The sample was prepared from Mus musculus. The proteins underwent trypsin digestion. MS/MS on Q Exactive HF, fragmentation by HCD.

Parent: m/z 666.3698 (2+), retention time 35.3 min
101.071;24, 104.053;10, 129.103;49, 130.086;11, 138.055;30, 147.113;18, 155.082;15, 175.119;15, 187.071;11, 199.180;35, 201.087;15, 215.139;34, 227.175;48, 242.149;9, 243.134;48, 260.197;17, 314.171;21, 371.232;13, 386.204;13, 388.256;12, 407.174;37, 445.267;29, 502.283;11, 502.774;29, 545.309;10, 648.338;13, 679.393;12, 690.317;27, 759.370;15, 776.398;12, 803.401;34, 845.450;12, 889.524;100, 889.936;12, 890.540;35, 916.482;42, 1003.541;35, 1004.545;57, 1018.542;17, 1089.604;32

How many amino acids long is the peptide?
Length: 11 residues.

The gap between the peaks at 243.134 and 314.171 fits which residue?
The residue mass of alanine (A) is 71.037, which matches the gap of 71.037.

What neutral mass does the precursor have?
1330.725 Da, where the mass equals 2 times (m/z − 1.00728).

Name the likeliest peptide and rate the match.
{"IEAEPIQFTKR": 0.99}

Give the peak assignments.
175.119  y1
679.393  y5
889.524  y7
445.267  y7^2+
1089.604  y9
545.309  y9^2+
243.134  b2
314.171  b3
215.139  a2
101.071  imm. Q

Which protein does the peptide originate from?
Titin (Ttn, A2ASS6), residues 9717 to 9727.